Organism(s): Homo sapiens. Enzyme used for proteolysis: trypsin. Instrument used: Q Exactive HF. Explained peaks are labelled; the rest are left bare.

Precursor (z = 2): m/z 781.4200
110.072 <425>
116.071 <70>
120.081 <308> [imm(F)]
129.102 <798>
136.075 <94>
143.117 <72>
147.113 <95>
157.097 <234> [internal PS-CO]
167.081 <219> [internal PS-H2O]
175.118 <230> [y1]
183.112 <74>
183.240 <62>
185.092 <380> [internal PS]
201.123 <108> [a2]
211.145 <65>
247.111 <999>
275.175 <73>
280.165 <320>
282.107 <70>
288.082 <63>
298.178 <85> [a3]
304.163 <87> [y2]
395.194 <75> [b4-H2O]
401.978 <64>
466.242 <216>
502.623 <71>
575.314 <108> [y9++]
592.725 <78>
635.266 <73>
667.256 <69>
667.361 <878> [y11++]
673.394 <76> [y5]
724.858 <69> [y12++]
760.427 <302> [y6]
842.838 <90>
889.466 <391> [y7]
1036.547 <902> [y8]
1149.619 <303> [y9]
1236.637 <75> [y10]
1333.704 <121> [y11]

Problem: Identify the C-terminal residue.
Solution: That is arginine (R).

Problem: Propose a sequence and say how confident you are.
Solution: LDPSIFESLQKER
Estimated probability: 0.90